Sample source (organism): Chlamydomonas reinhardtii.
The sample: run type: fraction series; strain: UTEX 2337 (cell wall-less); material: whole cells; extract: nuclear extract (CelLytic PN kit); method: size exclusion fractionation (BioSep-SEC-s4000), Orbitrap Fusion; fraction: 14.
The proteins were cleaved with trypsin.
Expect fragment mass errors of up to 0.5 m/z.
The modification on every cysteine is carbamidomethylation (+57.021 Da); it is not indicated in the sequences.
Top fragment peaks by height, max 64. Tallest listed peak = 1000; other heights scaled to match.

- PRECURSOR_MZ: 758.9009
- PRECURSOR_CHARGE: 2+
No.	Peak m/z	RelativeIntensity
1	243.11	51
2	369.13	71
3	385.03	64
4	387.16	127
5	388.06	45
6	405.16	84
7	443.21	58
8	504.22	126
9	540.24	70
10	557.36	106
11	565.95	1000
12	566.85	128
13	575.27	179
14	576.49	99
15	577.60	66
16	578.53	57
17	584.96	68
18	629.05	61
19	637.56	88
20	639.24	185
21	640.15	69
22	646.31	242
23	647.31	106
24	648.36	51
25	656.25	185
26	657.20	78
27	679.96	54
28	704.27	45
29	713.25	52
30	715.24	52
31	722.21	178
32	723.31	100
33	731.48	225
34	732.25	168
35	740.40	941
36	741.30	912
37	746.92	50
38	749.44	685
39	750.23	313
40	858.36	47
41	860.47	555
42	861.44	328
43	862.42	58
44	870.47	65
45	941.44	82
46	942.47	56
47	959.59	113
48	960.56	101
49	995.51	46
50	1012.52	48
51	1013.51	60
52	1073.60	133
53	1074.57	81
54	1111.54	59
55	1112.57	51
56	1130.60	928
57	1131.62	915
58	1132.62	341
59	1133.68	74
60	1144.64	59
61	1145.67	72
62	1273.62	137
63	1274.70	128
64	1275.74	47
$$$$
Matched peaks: 443.21 (b5), 504.22 (y5), 575.27 (y6), 637.56 (y13++), 639.24 (b7-NH3), 640.15 (b7-NH3 iso1), 646.31 (y7), 647.31 (y7 iso1), 656.25 (b7), 657.20 (b7 iso1), 715.24 (y8-H2O), 749.44 (precursor-H2O++), 861.44 (y9), 862.42 (y9 iso1), 942.47 (b10), 995.51 (b11-H2O), 1013.51 (b11), 1074.57 (y11), 1145.67 (y12), 1273.62 (y13), 1274.70 (y13 iso1)
Assignment: VGSKAGRQSAASAGNR (highly likely) or LEEANVTLAAVEEK isolated at M+1 (less likely)
Another sequence also explains some of the peaks.
Mods: none
Chemical formula: C59H105N25O22
Calculated mass: 1515.7866 Da
Precursor mass error: +0.4 ppm
Matched intensity: 26%
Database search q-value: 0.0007
Source protein: Uncharacterized protein (CHLRE_07g336050v5, A0A2K3DK63)
Residues: 404-419
Neutral mass: 1515.787 Da